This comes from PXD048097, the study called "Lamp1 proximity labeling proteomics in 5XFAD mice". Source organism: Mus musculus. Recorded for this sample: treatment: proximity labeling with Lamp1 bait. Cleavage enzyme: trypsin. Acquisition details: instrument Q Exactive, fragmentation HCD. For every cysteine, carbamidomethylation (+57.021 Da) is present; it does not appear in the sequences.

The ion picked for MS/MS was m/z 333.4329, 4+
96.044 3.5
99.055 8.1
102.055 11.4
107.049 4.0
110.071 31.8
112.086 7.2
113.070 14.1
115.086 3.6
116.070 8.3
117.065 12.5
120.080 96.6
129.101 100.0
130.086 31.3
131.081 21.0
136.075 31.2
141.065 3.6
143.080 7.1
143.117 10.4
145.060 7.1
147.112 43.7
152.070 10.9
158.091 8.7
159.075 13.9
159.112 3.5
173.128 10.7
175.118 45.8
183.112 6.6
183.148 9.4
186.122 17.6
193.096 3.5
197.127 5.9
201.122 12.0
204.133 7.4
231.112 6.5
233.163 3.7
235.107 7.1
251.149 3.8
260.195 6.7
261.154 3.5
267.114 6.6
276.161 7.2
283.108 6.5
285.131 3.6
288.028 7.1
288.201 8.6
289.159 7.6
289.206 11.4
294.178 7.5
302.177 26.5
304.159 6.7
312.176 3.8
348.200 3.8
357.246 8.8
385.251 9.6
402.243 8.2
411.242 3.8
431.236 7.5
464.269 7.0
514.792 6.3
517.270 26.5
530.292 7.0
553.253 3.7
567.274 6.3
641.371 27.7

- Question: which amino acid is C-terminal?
  K (lysine).

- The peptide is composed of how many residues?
  It has 13 residues.

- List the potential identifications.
  GTGSTTGKPLHFK
Estimated confidence: very strong

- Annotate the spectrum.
  imm(H) (110.07), imm(F) (120.08), y1-H2O (129.10), y1-NH3 (130.09), a2 (131.08), b2-H2O (141.07), y1 (147.11), b2 (159.08), y2 (294.18), PLH internal (348.20), y3 (431.24), y8^2 (464.27), y9^2 (514.79), y5 (641.37)

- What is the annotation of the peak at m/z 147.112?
  The peak at m/z 147.112 comes from y1, that is, the last residue (K), charge 1+.

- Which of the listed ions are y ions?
  y1, y2, y3, y5, y8 and y9.